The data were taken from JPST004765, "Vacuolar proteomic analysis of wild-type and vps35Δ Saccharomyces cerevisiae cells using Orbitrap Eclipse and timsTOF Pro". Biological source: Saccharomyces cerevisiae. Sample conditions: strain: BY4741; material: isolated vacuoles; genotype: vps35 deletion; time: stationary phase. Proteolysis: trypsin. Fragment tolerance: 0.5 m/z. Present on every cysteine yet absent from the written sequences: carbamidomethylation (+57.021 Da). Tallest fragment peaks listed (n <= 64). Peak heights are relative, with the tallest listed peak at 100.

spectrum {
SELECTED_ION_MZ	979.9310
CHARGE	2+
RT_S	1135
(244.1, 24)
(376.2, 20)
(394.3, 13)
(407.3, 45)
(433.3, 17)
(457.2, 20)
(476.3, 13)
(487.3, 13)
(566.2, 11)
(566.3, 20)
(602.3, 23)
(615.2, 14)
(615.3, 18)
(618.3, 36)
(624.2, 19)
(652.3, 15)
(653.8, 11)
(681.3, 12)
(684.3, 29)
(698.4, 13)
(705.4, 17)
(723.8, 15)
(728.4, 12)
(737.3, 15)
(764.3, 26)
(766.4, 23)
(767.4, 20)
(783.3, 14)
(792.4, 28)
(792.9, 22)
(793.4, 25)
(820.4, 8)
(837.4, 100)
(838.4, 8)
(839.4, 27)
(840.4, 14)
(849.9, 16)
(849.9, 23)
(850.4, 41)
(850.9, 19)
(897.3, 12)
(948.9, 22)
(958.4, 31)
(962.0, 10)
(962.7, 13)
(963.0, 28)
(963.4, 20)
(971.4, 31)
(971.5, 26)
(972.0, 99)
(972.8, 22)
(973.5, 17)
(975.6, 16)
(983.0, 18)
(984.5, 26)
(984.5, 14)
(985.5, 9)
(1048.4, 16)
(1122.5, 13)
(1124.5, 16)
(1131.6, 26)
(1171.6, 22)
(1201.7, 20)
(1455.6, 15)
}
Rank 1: FIDQNGNWFADDEYPK
ID confidence: 99%
Chemical formula: C90H119N21O29 | Matched intensity: 32% | Protein match: ULP1-interacting protein 4 (UIP4, Q08926) | Protein positions: 61-76 | Taxon: Saccharomyces cerevisiae | Neutral mass: 1957.847 Da
Ion assignments:
244.1  y2
376.2  b3
407.3  y3
476.3  a4
487.3  b4-NH3
618.3  b5
728.4  y12++
766.4  y6
792.4  y13++
820.4  y7-NH3
837.4  y7
838.4  y7 isotope
849.9  y14++
958.4  b8-NH3
975.6  b8
984.5  y8
1122.5  b9
1455.6  y12